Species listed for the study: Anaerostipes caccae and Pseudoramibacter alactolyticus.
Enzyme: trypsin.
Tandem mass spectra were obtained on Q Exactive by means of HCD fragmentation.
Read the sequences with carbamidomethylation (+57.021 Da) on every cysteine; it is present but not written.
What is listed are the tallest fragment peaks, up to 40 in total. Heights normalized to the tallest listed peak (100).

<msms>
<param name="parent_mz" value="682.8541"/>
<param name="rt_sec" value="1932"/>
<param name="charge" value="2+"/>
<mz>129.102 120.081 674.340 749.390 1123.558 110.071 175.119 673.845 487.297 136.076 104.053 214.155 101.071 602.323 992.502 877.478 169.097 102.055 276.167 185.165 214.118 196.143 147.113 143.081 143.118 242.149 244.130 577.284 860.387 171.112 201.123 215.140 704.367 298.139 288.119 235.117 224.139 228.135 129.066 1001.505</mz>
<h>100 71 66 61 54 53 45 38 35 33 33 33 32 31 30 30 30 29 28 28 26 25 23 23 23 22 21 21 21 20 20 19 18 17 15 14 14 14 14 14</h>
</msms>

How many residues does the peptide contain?
It has 11 residues.

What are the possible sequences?
QLMDKFDQLAR, 0.99

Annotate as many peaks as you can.
mz,ion
101.071,a1+
104.053,M immonium
120.081,F immonium
175.119,y1+
214.155,a2+
224.139,b2-H2O+
242.149,b2+
244.130,DK internal
276.167,KF internal
487.297,y4+
602.323,y5+
673.845,parent-H2O++
674.340,parent-NH3++
749.390,y6+
860.387,b7-H2O+
877.478,y7+
992.502,y8+
1123.558,y9+

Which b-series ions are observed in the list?
b2.

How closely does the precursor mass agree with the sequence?
theoretical_mz=682.8532; error=+1.3 ppm.

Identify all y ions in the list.
y1, y4, y5, y6, y7, y8 and y9.